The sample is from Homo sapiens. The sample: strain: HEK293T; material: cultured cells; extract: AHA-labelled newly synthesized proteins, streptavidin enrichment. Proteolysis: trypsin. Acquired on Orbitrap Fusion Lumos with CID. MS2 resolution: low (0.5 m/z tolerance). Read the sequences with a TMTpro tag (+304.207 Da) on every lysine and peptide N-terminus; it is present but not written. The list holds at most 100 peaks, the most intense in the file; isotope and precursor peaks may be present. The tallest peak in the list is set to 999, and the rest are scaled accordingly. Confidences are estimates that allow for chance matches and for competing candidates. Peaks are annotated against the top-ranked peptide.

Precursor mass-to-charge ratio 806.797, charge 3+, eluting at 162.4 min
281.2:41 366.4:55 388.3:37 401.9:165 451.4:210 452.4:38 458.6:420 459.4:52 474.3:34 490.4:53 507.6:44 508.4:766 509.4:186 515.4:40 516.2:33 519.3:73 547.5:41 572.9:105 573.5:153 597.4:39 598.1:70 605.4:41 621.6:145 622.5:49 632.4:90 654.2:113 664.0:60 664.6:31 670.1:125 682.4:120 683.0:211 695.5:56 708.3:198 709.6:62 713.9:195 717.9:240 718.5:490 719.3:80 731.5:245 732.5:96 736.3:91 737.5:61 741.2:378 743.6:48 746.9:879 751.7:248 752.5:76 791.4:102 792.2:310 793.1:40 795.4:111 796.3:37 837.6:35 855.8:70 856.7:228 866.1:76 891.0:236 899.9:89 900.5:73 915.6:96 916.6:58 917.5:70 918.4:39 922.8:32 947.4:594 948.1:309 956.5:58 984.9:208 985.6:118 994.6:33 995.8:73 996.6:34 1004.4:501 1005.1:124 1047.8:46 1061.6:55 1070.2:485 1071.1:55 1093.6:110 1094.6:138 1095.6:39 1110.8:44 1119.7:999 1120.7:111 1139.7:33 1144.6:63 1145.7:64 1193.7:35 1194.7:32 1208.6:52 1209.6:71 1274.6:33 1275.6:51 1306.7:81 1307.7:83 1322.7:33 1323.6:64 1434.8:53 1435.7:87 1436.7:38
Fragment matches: y1 (451.4); y2 (508.4); y3 (621.6); y4 (708.3); y5 (837.6); y10 2+ (670.1); y11 2+ (751.7); b2 (547.5); b5 (917.5); b7 (1193.7); b8 (1306.7); b8 2+ (654.2); b9 2+ (682.4); b10 (1434.8); b10 2+ (717.9); b11 2+ (791.4); b13 2+ (899.9); y2-H2O (490.4); b5-NH3 (900.5); b14-H2O 2+ (947.4); y1 M+1 (452.4); y2 M+1 (509.4); y3 M+1 (622.5); b5 M+1 (918.4); b7 M+1 (1194.7); b8 M+1 (1307.7)
Peptide: ELQLEYLLGAFESLGK
Reliability: 0.90
Competing matches: -
PTMs: only the fixed ones
Formula: C100[13C]14H182N20[15N]4O32
Calculated monoisotopic mass: 2417.3703 Da
Share of listed intensity explained: 28%
Taxon: Homo sapiens
Observed mass: 2417.369 Da
Order not fixed by the main ion series: E1-L2, Q3-E5